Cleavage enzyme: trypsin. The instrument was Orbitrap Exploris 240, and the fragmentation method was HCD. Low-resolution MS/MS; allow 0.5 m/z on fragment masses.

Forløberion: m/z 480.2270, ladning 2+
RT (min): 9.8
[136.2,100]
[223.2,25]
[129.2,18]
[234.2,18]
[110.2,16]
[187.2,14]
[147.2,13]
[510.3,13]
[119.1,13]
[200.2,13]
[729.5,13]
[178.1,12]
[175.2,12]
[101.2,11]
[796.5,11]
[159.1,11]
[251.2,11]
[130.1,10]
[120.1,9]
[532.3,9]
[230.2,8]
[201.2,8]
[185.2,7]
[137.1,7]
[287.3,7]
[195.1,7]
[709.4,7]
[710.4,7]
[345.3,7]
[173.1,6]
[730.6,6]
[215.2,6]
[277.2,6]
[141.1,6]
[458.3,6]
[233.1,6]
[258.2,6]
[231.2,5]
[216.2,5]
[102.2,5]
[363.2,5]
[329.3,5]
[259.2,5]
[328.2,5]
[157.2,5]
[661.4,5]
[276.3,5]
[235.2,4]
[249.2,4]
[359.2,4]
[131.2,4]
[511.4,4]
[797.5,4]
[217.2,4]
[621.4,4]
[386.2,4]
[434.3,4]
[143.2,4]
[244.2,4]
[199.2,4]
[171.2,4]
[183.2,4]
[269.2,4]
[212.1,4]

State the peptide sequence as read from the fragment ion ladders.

Charge 2+ and m/z 480.2270 put the neutral mass of the precursor at 958.439 Da.

The y series goes from the C-terminus, and its starting value is water plus a proton (19.018):
y1 147.2: +128.2 = K/Q
y2 234.2: +87.0 = S
y3 363.2: +129.0 = E
y4 510.3: +147.1 = F
y6 709.4: +199.1 = perhaps A + K/Q (order unknown)
y7 796.5: +87.1 = S
Final y -> MH+: 162.9 = Y

Result: YS(199.1 Da)FES(K/Q), incomplete where a mass is shown.

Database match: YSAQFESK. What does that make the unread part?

199.1: AQ, 199.096 by calculation
The peptide's calculated mass is 958.440 Da.

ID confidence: firm
Interpreted peaks: y1+ 147.2, y2+ 234.2, y3+ 363.2, y4+ 510.3, y6+ 709.4, y7+ 796.5, b2+ 251.2, y1-H2O+ 129.2, y3-H2O+ 345.3, y5-NH3+ 621.4, b2-H2O+ 233.1, a2+ 223.2, F immonium 120.1, y4+ iso1 511.4, y7+ iso1 797.5